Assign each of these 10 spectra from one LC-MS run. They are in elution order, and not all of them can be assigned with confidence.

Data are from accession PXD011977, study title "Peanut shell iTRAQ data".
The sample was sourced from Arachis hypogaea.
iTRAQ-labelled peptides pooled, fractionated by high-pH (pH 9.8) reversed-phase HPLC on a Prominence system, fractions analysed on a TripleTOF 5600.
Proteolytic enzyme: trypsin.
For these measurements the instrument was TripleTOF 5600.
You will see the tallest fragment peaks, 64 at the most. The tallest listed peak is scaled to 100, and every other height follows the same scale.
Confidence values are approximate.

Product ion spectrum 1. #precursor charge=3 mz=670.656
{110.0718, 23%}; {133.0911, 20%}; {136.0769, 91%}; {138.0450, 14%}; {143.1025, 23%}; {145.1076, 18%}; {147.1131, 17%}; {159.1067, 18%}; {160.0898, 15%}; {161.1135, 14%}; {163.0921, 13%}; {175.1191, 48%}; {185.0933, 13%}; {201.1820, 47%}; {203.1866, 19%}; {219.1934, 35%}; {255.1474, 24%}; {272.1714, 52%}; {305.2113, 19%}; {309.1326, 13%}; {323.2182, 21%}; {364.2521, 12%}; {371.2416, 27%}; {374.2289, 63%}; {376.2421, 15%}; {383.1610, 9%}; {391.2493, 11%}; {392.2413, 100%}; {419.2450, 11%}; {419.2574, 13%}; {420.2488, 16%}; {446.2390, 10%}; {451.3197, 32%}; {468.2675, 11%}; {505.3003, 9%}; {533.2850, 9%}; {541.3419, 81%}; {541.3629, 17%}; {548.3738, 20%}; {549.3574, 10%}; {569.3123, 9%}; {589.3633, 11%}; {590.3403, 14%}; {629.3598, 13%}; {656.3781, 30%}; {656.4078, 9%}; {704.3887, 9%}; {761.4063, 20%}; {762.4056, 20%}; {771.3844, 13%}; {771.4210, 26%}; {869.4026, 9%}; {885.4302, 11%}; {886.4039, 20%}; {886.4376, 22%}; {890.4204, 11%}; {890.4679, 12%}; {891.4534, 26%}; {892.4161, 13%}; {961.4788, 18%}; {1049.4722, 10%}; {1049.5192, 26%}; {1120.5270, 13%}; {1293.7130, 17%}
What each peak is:
ion	m/z
y1	175.1191
y2	272.1714
y3	371.2416
y5	541.3419
y6	656.3781
y7	771.3844
y8	886.4376
y9	1049.4722
y10	1120.5270
b1	392.2413
b3	590.3403
b5	761.4063
b6	890.4679
b7	961.4788
y2-NH3	255.1474
y8-NH3	869.4026
b4-H2O	629.3598
a1	364.2521
imm Y	136.0769
intact tag	305.2113
ID: [iTRAQ8plex]-SPTGNEAYN[Deamidated]DN[Deamidated]GLVPR
Certainty: very strong
Calculated monoisotopic mass: 2008.9645 Da | Share of listed intensity explained: 44% | Measured neutral mass: 2008.946 Da

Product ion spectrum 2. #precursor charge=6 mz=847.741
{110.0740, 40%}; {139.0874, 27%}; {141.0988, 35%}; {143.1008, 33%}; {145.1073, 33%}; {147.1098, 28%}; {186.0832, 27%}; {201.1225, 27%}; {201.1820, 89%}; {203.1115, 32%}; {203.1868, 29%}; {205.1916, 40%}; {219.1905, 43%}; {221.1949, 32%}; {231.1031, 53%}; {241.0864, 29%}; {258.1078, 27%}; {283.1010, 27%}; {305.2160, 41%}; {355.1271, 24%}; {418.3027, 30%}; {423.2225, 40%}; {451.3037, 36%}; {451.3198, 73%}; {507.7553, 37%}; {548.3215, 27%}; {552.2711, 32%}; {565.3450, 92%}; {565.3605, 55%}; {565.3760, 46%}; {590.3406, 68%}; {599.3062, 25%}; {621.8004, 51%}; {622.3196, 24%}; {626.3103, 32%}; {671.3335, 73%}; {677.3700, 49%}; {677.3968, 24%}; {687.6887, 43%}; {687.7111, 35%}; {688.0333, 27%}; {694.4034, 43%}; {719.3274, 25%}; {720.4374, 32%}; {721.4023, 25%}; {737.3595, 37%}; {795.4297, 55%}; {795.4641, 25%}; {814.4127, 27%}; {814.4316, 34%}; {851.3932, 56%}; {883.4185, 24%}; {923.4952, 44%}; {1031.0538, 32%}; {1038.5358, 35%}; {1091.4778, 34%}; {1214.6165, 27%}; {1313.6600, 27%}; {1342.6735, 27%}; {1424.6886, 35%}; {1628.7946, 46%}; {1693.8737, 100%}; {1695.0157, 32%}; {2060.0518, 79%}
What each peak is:
ion	m/z
y1	451.3198
y2	565.3605
y3	694.4034
y4	795.4641
y6	923.4952
y7	1038.5358
b1	418.3027
b3	590.3406
b4	677.3700
b5	814.4316
b7++	507.7553
b10++	621.8004
b11++	671.3335
b14	1628.7946
b15++	1031.0538
b15+++	687.6887
y14-NH3++	883.4185
b12-H2O	1424.6886
internal-AEG	258.1078
internal-PPVE	423.2225
imm H	110.0740
ID: [iTRAQ8plex]-IGN[Deamidated]SHAEGGNVTADK[iTRAQ8plex]PPVEEGQNQEMVTEASQEN[Deamidated]GATENK[iTRAQ8plex]
Certainty: strong
Calculated monoisotopic mass: 5080.4572 Da | Share of listed intensity explained: 36% | Protein: MBD domain-containing protein (Ahy_A07g037392, A0A445CIM7) | Measured neutral mass: 5080.402 Da

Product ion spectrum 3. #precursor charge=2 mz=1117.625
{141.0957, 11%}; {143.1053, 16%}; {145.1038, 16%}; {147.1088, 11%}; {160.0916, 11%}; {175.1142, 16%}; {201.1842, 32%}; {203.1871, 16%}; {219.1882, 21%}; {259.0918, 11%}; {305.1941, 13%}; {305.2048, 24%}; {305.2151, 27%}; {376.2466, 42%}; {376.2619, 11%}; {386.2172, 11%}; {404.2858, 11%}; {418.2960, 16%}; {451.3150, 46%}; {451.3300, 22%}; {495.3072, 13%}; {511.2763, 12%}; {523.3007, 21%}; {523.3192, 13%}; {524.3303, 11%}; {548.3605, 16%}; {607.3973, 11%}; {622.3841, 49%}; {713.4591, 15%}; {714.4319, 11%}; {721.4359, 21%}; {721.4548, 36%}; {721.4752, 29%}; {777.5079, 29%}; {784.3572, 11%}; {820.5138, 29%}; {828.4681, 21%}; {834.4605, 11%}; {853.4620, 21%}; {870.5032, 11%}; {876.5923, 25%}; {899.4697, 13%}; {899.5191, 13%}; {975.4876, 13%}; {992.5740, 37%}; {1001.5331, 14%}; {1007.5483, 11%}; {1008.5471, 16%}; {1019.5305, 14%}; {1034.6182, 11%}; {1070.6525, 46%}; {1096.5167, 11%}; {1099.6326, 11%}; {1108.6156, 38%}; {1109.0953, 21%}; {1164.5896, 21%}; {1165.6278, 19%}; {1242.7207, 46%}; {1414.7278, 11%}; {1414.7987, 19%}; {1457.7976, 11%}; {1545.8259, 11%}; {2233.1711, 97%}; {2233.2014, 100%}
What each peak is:
ion	m/z
y1	451.3150
y3	607.3973
y5	777.5079
y6	876.5923
y8	1070.6525
y10	1242.7207
b1	376.2466
b2	523.3192
b3	622.3841
b4	721.4548
b5	820.5138
b7	992.5740
b12	1457.7976
prec-H2O++	1108.6156
ID: [iTRAQ8plex]-AFVVVGDGN[Deamidated]GHVGLGVK[iTRAQ8plex]
Certainty: strong
Calculated monoisotopic mass: 2233.2680 Da | Share of listed intensity explained: 33% | Protein: Small ribosomal subunit protein uS5 (Ahy_A02g005645, A0A445E7V8) | Measured neutral mass: 2233.235 Da

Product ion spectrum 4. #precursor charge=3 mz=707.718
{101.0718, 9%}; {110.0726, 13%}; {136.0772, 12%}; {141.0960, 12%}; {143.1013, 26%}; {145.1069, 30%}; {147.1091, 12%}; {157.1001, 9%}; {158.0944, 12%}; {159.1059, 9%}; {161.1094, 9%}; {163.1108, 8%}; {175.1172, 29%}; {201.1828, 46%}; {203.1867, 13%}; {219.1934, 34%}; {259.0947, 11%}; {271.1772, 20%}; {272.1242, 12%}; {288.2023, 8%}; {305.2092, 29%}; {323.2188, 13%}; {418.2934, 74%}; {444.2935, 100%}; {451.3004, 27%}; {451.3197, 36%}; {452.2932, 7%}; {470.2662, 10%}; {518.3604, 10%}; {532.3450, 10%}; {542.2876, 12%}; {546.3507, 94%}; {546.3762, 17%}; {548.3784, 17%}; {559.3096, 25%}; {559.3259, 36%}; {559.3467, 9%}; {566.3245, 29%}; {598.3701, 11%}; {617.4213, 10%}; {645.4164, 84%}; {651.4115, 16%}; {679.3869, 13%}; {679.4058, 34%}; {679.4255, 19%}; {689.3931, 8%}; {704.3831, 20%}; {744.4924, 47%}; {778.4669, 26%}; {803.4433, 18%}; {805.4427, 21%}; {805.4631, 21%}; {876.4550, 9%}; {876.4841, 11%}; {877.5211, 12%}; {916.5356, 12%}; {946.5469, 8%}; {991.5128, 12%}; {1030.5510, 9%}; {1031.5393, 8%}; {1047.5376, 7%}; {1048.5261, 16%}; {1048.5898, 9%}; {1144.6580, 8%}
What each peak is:
ion	m/z
y1	175.1172
y2	288.2023
y4	444.2935
y5	559.3259
y7	805.4631
y8	876.4841
y9	991.5128
y10	1048.5261
b1	418.2934
b2	546.3507
b3	645.4164
b4	744.4924
y1-NH3	158.0944
y2-NH3	271.1772
y5-NH3	542.2876
a2	518.3604
a3	617.4213
internal-N[Deamidated]GV	272.1242
intact tag	305.2092
ID: [iTRAQ8plex]-IQVVNSQGN[Deamidated]AVFN[Deamidated]GVLR
Certainty: weak
Lower-ranked matches: [iTRAQ8plex]-IQVVN[Deamidated]SQGNAVFN[Deamidated]GVLR (very weak)
Measured neutral mass: 2120.132 Da

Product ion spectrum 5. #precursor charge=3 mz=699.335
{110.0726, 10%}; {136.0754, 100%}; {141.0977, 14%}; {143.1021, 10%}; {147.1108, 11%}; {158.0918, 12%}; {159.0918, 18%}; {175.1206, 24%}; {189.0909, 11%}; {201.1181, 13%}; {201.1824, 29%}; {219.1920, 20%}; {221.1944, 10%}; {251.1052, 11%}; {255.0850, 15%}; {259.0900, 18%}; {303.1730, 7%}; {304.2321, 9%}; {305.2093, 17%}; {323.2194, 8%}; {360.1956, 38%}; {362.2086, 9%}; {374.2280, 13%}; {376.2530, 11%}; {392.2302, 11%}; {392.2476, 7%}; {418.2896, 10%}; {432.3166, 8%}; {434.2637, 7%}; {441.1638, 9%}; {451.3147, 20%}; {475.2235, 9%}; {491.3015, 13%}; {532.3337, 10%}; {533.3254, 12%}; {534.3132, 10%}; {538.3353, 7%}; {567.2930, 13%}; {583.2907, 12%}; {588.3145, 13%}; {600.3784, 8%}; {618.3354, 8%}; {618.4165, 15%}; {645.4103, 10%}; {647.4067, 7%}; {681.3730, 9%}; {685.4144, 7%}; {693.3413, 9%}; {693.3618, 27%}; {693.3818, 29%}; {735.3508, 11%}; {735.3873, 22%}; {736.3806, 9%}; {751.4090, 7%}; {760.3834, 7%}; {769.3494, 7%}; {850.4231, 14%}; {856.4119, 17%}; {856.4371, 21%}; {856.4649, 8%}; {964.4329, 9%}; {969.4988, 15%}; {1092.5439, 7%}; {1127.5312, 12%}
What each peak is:
ion	m/z
y1	175.1206
y2	303.1730
y3	360.1956
y4	475.2235
y5	588.3145
y6	735.3873
y7	850.4231
y8	964.4329
y9	1127.5312
b1	392.2476
b4	693.3818
b5	856.4371
y1-NH3	158.0918
prec-H2O+++	693.3413
imm Y	136.0754
ID: [iTRAQ8plex]-SVSDYLYNN[Deamidated]FLN[Deamidated]GQR
Certainty: strong
Lower-ranked matches: [iTRAQ8plex]-SVSDYLYN[Deamidated]NFLN[Deamidated]GQR (very weak)
Calculated monoisotopic mass: 2095.0165 Da | Share of listed intensity explained: 36% | Protein: Acidic endochitinase (DS421_19g668200, A0A6B9VCC1) | Measured neutral mass: 2094.983 Da

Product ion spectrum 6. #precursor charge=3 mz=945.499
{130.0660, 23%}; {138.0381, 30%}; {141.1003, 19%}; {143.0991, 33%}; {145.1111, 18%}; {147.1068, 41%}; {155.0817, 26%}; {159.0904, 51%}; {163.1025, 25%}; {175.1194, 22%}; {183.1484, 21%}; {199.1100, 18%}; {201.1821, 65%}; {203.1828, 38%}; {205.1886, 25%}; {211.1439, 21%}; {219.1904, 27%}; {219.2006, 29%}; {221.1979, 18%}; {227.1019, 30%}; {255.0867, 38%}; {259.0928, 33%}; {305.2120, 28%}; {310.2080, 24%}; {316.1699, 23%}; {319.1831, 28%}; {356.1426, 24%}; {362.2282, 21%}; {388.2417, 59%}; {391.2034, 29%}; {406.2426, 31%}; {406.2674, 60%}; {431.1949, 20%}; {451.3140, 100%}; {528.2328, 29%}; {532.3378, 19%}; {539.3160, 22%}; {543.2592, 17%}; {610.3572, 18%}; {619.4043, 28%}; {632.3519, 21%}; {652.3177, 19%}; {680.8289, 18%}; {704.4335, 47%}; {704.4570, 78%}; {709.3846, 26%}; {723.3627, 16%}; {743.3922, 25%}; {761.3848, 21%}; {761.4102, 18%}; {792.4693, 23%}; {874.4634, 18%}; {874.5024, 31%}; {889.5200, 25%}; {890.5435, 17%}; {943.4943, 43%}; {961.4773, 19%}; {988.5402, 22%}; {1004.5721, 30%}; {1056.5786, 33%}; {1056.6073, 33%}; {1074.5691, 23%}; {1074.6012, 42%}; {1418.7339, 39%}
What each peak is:
ion	m/z
y1	451.3140
y4	704.4570
y7	1004.5721
b1	406.2674
b3	632.3519
b4	761.4102
b7	1074.6012
b10	1418.7339
b4-H2O	743.3922
b6-H2O	943.4943
b7-H2O	1056.5786
internal-PEE	356.1426
internal-PFAN[Deamidated]	431.1949
imm W	159.0904
intact tag	305.2120
ID: [iTRAQ8plex]-TPEELSIWTGPPFAN[Deamidated]GQPGVK[iTRAQ8plex]
Certainty: moderate
Measured neutral mass: 2833.475 Da

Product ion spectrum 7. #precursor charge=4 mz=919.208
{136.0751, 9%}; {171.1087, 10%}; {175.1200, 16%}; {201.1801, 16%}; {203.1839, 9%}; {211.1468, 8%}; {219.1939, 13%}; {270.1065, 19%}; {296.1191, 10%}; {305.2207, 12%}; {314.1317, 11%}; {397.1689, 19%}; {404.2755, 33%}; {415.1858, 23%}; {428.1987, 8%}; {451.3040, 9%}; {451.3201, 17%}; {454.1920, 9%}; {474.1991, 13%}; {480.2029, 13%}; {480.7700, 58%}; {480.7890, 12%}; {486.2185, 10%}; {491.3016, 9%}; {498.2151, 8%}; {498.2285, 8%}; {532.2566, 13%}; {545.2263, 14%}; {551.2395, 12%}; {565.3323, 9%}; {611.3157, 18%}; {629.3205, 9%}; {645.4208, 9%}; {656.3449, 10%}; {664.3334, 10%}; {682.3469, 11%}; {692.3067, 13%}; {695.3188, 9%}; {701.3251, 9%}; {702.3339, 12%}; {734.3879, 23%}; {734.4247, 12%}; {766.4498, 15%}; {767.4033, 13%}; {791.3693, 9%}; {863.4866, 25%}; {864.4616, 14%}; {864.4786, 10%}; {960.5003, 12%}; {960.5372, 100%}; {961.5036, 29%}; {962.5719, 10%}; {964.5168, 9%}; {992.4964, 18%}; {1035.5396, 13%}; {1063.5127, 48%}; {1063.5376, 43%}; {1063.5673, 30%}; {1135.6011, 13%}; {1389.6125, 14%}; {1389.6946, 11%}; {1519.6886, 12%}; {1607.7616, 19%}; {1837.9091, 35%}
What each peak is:
ion	m/z
y1	451.3201
y5	766.4498
y6	863.4866
y7	960.5372
y7++	480.7700
b1	404.2755
b4	734.3879
b7	992.4964
b8	1063.5376
b14	1607.7616
y25-H2O++	1389.6946
b13-NH3	1519.6886
a8	1035.5396
internal-PGD	270.1065
internal-PTD	314.1317
internal-PGDGF	474.1991
ID: [iTRAQ8plex]-VSQN[Deamidated]GSNAPGDGFAFFIAPTDTTIPPNSGGK[iTRAQ8plex]
Certainty: strong
Calculated monoisotopic mass: 3672.8521 Da | Share of listed intensity explained: 40% | Measured neutral mass: 3672.803 Da

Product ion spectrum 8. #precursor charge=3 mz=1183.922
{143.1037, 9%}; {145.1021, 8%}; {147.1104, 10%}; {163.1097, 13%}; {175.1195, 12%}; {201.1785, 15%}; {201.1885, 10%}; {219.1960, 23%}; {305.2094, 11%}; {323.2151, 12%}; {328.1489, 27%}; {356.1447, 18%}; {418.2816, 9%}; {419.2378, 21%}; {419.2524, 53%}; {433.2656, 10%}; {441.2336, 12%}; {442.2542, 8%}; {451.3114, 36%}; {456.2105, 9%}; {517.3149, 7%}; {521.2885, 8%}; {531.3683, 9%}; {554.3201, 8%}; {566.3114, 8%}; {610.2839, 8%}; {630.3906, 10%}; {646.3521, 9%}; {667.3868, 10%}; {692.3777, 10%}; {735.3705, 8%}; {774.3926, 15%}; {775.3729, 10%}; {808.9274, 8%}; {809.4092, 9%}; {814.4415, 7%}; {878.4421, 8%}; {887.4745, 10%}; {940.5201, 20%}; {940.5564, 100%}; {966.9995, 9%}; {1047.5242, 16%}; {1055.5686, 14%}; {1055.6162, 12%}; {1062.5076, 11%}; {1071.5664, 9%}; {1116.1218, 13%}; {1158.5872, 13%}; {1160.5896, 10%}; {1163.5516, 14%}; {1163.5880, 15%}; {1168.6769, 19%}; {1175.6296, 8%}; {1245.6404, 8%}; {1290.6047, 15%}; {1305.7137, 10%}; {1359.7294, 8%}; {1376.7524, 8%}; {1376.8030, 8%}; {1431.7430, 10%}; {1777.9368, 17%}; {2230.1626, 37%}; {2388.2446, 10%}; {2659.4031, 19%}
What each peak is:
ion	m/z
y1	175.1195
y5	610.2839
y10	1163.5516
b2	521.2885
b10	1359.7294
b13++	808.9274
b18-H2O++	1071.5664
intact tag	305.2094
ID: [iTRAQ8plex]-TDSRPSIANLAGEN[Deamidated]SIIDNLPEEVVANSYR
Certainty: very weak
Lower-ranked matches: [iTRAQ8plex]-TDSRPSIANLAGENSIIDN[Deamidated]LPEEVVANSYR (very weak); [iTRAQ8plex]-TDSRPSIANLAGENSIIDNLPEEVVANSYR with an M+1 precursor (very weak); [iTRAQ8plex]-TDSRPSIAN[Deamidated]LAGENSIIDNLPEEVVANSYR (very weak)
Measured neutral mass: 3548.744 Da

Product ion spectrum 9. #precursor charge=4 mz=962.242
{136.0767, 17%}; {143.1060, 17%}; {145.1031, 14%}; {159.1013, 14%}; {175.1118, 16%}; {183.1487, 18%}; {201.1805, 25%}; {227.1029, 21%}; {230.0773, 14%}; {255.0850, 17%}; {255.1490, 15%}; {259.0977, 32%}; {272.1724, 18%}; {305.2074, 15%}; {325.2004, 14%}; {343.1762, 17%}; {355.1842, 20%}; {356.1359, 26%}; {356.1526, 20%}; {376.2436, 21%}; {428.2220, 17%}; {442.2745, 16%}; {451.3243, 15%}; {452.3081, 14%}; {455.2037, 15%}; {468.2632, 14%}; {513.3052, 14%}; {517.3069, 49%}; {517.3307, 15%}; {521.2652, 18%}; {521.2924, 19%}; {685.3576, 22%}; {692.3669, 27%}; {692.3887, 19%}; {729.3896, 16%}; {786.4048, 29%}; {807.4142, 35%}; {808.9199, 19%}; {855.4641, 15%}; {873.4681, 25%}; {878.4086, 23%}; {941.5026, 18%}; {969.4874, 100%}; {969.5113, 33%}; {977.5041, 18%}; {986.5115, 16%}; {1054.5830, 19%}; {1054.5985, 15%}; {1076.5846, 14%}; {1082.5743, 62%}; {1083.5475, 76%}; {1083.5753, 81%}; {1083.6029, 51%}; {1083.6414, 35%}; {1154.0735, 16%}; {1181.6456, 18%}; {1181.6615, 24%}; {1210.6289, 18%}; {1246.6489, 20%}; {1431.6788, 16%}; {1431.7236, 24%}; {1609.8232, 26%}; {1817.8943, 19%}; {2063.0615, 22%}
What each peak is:
ion	m/z
y5	517.3069
y7	729.3896
y8	786.4048
y10	986.5115
y11	1083.5753
b1	442.2745
b2	513.3052
b4	685.3576
b4++	343.1762
b6	855.4641
b7	969.5113
b8	1082.5743
b9	1181.6615
b14	1609.8232
y9-H2O++	428.2220
b19-H2O	2063.0615
a7	941.5026
a8	1054.5985
ID: [iTRAQ8plex]-HAGDLGNIVANADGVAEATIVDNQIPLSGPN[Deamidated]SVVGR
Certainty: strong
Calculated monoisotopic mass: 3844.9862 Da | Share of listed intensity explained: 32% | Protein: Superoxide dismutase [Cu-Zn] (Ahy_A03g016970, A0A445E4U2) | Measured neutral mass: 3844.939 Da

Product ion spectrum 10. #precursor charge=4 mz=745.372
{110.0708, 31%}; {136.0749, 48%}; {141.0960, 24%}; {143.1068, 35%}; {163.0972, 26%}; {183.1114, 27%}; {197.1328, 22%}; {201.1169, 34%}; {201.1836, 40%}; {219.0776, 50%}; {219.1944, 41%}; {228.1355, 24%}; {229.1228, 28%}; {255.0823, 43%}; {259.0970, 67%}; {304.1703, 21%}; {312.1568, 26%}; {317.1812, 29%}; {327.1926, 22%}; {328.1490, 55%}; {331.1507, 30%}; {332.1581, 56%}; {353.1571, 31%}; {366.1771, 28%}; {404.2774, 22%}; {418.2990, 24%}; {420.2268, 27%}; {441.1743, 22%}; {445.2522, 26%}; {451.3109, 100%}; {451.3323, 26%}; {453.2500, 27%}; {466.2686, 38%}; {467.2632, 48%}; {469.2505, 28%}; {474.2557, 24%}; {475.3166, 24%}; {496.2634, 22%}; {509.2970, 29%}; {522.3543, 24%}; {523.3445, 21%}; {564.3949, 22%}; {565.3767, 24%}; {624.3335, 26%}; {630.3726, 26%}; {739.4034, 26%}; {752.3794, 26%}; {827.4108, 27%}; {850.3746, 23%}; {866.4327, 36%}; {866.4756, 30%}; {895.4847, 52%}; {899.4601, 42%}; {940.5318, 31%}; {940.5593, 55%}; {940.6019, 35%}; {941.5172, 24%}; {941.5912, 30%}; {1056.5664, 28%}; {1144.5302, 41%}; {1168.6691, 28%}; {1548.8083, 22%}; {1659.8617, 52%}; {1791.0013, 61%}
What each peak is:
ion	m/z
y1	451.3109
y5	866.4327
b2	509.2970
b3	624.3335
b4	752.3794
b5	899.4601
b7	1144.5302
y6-H2O++	474.2557
ID: [iTRAQ8plex]-GFDQFMNLVVDNTVEVN[Deamidated]GNEK[iTRAQ8plex]
Certainty: moderate
Lower-ranked matches: [iTRAQ8plex]-GFDQFMNLVVDNTVEVNGN[Deamidated]EK[iTRAQ8plex] (very weak)
Measured neutral mass: 2977.459 Da